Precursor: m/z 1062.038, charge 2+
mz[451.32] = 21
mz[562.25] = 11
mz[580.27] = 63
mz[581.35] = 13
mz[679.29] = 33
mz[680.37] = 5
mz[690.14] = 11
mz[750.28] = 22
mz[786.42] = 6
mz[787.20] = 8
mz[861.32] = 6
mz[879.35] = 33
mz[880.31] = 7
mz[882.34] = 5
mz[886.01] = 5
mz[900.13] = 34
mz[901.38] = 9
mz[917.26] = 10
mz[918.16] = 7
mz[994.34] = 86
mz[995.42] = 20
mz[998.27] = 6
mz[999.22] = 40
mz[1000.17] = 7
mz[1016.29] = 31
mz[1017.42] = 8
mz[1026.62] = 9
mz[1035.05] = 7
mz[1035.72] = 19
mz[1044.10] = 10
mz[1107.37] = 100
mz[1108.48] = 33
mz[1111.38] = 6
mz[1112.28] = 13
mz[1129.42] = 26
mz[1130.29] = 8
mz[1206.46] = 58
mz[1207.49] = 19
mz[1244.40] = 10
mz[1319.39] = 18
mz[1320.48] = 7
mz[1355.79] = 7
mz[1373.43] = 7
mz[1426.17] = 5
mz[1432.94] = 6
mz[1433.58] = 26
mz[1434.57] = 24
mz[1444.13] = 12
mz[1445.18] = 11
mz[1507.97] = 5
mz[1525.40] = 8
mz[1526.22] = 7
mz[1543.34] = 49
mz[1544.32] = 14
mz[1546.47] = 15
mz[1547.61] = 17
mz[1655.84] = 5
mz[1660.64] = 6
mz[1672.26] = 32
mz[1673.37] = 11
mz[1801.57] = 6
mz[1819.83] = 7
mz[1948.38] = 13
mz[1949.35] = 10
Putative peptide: GYDQLLNLVLDEAVEFER [0.99]
Modifications: none
Chemical formula: C95H147N23O32
Theoretical neutral mass: 2122.0582 Da
Matched intensity: 73%
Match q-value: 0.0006
Protein match: Os08g0177700 protein (Os08g0177700, A0A0P0XCL4)
Species: Oryza sativa
Precursor neutral mass: 2122.061 Da
Residues the ladder does not order: G1-L5, E17-R18
Peak annotations:
y3: 451.32
y4: 580.27
y5: 679.29
y6: 750.28
y7: 879.35
y8: 994.34
y9: 1107.37
y10: 1206.46
y11: 1319.39
y12: 1433.58
y13: 1546.47
b6: 690.14
b8: 917.26
b9: 1016.29
b10: 1129.42
b11: 1244.40
b12: 1373.43
b16: 1819.83
y4-H2O: 562.25
y7-H2O: 861.32
b7-H2O: 786.42
b7-NH3: 787.20
b8-NH3: 900.13
b9-H2O: 998.27
b10-H2O: 1111.38
b10-NH3: 1112.28
b15-NH3: 1655.84
b16-H2O: 1801.57
y4 13C: 581.35
y5 13C: 680.37
y7 13C: 880.31
b8 13C: 918.16
y8 13C: 995.42
b9 13C: 1017.42
y9 13C: 1108.48
b10 13C: 1130.29
y10 13C: 1207.49
y11 13C: 1320.48
y12 13C: 1434.57
y13 13C: 1547.61

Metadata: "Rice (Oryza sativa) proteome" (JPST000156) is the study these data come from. Sample: Oryza sativa. Sample conditions: material: undifferentiated cultured cells; extract: tryptic digest. Enzymatic digestion was performed using trypsin. Analysis was carried out on LTQ Orbitrap. Fragments were measured at unit resolution, so match them within 0.5 m/z.